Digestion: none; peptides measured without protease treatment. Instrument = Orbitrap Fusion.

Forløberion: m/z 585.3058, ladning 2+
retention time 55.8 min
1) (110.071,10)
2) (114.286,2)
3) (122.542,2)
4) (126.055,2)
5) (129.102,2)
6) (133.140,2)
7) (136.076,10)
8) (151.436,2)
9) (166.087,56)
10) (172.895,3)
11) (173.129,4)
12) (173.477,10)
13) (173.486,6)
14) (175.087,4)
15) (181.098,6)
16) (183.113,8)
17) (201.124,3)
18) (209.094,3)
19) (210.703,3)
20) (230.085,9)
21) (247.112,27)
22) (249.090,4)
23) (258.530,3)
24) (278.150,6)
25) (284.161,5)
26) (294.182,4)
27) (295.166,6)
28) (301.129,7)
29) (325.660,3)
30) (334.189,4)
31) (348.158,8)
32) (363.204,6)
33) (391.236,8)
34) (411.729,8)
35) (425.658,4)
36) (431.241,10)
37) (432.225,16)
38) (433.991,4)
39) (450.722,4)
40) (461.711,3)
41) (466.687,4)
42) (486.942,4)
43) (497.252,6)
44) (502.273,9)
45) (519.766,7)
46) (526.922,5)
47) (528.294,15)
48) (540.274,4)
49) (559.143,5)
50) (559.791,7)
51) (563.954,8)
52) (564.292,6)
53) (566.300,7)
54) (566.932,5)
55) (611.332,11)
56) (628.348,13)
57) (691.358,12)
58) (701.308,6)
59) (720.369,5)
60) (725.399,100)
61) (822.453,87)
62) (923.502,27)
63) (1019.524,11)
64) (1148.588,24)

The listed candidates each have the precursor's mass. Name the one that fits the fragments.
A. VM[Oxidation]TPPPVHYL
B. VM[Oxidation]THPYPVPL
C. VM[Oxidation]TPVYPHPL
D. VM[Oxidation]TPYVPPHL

A fits best. The number of matched b and y ions is 10 for A, 6 for B, 8 for C and 8 for D.

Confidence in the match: 99%
Explained peaks: {"immonium H": 110.071, "immonium Y": 136.076, "b2-CH4SO": 183.113, "b2": 247.112, "int. M[Oxidation]T": 249.090, "b3-CH4SO": 284.161, "int. PPV": 294.182, "y2": 295.166, "int. HY": 301.129, "int. PVH": 334.189, "b3": 348.158, "y6++": 363.204, "int. PPPV": 391.236, "y7++": 411.729, "int. PPVH": 431.241, "y3": 432.225, "int. PVHY": 497.252, "int. PPPVH": 528.294, "y5": 628.348, "int. PPPVHY": 691.358, "b7-H2O": 720.369, "y6": 725.399, "y7": 822.453, "y8": 923.502}